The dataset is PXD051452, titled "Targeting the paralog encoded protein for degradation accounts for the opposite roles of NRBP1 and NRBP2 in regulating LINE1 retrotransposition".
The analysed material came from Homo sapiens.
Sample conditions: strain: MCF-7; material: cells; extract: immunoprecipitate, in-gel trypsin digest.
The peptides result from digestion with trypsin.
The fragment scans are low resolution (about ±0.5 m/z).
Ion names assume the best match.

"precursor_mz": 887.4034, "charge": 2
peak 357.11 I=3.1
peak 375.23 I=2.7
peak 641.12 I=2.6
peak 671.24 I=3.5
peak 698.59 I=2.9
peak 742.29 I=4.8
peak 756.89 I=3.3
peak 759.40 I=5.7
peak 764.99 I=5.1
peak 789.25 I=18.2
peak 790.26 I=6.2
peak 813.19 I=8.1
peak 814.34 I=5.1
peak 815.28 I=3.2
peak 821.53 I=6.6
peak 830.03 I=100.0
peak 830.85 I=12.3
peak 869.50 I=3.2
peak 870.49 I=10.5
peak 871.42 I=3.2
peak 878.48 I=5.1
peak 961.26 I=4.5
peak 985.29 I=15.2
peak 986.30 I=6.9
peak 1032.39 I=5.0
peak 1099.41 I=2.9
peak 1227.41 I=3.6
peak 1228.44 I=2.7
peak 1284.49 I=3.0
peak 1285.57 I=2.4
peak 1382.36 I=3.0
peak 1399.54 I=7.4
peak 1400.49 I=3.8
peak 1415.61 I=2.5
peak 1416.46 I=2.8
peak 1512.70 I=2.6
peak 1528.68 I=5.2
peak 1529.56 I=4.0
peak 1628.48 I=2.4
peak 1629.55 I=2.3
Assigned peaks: nothing assigned
Best hit: unidentified
Observed mass: 1772.792 Da